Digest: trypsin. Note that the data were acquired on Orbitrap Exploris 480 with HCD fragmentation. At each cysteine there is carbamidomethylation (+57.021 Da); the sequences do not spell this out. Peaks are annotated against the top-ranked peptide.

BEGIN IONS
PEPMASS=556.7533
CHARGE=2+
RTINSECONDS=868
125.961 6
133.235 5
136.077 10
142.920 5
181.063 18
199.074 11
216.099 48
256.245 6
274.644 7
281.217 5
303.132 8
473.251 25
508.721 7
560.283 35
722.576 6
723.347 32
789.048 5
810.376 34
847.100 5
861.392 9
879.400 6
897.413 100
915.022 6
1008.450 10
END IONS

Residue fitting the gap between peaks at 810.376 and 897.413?
The gap amounts to 87.037; the matching residue is serine (S) at residue mass 87.032.

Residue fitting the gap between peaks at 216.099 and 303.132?
The gap equals 87.033 and corresponds to serine (S), which has a residue mass of 87.032.

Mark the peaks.
473.251 = y4, 560.283 = y5 +S, 723.347 = y6 +Y, 810.376 = y7 +S, 897.413 = y8 +S, 216.099 = b2 +SQ, 303.132 = b3 +S, 879.400 = y8-H2O, 1008.450 = y9-NH3, 199.074 = b2-NH3, 136.077 = imm(Y)

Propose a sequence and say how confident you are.
1. SQSSYSPSNR (very high, 99%)

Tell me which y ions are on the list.
y4, y5, y6, y7 and y8.

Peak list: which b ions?
b2 and b3.